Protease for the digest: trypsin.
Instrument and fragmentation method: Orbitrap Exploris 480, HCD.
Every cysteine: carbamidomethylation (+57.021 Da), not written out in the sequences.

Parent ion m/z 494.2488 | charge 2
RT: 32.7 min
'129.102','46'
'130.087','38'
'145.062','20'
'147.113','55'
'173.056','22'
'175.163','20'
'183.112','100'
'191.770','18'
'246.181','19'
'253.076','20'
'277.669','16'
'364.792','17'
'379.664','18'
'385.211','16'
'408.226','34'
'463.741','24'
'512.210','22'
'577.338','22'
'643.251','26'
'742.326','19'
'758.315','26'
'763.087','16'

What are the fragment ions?
129.102 -> y1-H2O | 130.087 -> y1-NH3 | 145.062 -> a1 | 147.113 -> y1 | 173.056 -> b1 | 246.181 -> y2 | 408.226 -> y7++ | 512.210 -> b4 | 577.338 -> y5 | 643.251 -> b5 | 742.326 -> b6

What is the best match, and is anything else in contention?
#1 (carb)-ETHTMVVK | 90%

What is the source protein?
L-lactate dehydrogenase (LOC113506948, A0A5H1ZR53), residues 261 to 268.

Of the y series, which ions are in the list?
y1, y2, y5 and y7.

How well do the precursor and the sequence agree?
Theory gives m/z 494.2500; the error is then -2.5 ppm.